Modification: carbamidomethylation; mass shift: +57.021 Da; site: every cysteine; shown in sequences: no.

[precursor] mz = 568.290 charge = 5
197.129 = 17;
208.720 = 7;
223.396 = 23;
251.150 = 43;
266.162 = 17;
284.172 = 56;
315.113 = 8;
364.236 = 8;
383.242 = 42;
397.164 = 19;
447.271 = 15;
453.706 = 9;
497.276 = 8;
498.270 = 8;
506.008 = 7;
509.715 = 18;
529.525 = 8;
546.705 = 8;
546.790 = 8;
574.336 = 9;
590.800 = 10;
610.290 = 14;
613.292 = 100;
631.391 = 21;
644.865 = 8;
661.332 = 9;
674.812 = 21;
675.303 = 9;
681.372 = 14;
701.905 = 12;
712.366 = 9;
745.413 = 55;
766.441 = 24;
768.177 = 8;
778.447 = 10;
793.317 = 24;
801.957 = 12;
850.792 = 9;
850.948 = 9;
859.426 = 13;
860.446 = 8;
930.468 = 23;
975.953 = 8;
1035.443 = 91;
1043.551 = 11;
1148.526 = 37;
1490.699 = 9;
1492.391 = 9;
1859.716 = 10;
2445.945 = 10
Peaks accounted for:
613.29	y5
1035.44	b9
284.17	y2
745.41	y13 2+
251.15	int. HI
383.24	y3
1148.53	b10
793.32	b7
930.47	y8
674.81	b12 2+
631.39	int. PVLHIA
397.16	b7 2+
197.13	int. PV
266.16	y2-H2O
447.27	int. PVLH
610.29	b11 2+
859.43	y7
1043.55	y9
590.80	y10 2+
712.37	y6
453.71	b8 2+
498.27	y4
497.28	y13 3+
315.11	b3
364.24	int. LHI
Assignment: CPGHFGHIELAEPVLHIAFVDDVHK (99%)
Calculated mass: 2836.4119 Da | Bonds covered: 16 of 24 | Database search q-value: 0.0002 | Source protein: Multifunctional fusion protein (rpoA, A0A060HJ87) | Position in protein: 124-148 | Observed mass: 2836.414 Da

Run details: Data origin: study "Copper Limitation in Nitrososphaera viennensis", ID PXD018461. Sample organism: Nitrososphaera viennensis EN76. The study examines how the soil ammonia-oxidizing archaeon Nitrososphaera viennensis responds to copper limitation induced by the chelator TETA. Transcriptomics compared copper-limited and copper-replete cultures. Proteomics covered only two copper-limited cultures harvested on day 13, with no control proteomes. The sample: strain: EN76; material: cells; treatment: copper limitation (TETA chelator); time: 13 days; extract: TRIzol protein extract. The enzyme used for digestion was trypsin. For these measurements the instrument was Q Exactive Plus. The software merged each recognised isotope cluster into one peak at charge 1.